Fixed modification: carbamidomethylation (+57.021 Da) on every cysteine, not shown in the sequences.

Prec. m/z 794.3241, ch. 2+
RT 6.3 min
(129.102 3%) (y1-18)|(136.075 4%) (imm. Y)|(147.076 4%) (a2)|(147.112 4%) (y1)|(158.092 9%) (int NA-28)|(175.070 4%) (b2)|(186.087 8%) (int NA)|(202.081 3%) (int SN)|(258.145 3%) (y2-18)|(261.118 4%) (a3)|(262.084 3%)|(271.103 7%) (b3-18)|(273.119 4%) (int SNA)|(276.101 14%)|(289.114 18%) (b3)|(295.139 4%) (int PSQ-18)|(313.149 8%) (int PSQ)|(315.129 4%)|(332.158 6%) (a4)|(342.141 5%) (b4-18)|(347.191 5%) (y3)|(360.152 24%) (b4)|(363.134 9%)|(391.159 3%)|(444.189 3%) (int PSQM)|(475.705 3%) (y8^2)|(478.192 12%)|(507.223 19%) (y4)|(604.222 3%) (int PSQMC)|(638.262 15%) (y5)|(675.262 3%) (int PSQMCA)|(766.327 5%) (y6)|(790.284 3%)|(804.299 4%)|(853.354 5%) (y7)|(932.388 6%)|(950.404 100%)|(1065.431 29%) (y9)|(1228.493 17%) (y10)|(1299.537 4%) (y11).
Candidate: SSNAYDPSQMCAEK
Conf.: secure, 99%
Mods: only the fixed ones | Calculated mass: 1586.6341 Da | Mass error: -0.3 ppm | Bonds covered: 11 of 13 | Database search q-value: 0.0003 | Stretches of unproven order: A12-E13

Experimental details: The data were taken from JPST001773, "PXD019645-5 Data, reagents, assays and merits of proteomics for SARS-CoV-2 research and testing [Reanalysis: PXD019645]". Enzyme: trypsin. Instrument for these spectra: Orbitrap Fusion Lumos.